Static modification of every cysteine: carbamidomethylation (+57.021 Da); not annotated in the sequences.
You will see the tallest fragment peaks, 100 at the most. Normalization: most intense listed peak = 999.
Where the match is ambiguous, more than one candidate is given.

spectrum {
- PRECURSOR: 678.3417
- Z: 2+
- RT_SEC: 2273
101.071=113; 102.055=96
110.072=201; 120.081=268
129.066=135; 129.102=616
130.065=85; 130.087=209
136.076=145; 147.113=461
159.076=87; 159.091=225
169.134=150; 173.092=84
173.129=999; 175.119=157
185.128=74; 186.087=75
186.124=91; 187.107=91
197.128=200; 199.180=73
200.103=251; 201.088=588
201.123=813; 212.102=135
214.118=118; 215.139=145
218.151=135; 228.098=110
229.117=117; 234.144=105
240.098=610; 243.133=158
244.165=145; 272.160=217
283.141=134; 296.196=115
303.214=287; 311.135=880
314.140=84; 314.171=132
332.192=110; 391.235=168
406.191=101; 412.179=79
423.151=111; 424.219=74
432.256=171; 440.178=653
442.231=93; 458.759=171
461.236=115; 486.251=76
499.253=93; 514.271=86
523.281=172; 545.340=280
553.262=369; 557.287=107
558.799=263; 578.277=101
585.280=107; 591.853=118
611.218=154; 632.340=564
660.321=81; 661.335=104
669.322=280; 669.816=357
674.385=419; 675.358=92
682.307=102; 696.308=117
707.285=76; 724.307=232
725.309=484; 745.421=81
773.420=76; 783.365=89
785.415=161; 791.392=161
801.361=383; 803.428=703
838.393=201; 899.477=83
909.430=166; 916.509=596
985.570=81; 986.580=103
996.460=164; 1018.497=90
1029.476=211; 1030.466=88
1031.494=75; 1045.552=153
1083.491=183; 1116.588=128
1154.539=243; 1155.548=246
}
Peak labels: 101.071: imm(Q), 102.055: imm(E), 129.102: y1-H2O, 130.087: y1-NH3, 147.113: y1, 212.102: a2, 240.098: b2, 283.141: a3, 303.214: y2, 311.135: b3, 314.171: int AEL, 412.179: a4, 423.151: b4-NH3, 432.256: y3, 440.178: b4, 442.231: int QAEL, 458.759: y7^2, 514.271: y8-H2O^2, 523.281: y8^2, 545.340: y4, 553.262: b5, 558.799: y9^2, 674.385: y5, 682.307: b6, 785.415: y6-H2O, 803.428: y6, 899.477: y7-NH3, 916.509: y7, 1045.552: y8, 1116.588: y9
Call: (-17.03)-QQAELEELERK
Probability correct: 0.99
Theoretical neutral mass: 1354.6729 Da | Bonds covered: 9 of 10 | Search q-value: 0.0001 | Protein: Uncharacterized protein (PSYICH_LOCUS8518, A0A9P0GG61) | Residues: 685-695 | Taxon: Psylliodes chrysocephalus | Observed mass: 1354.669 Da | Order not shown by the fragments: Q1-Q2

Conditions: The sample analysed here came from Psylliodes chrysocephalus. Experimental condition: material: whole body, adult females (pool of 4). Enzymatic digestion was performed using trypsin. Precursors were fragmented using HCD; instrument: Q Exactive.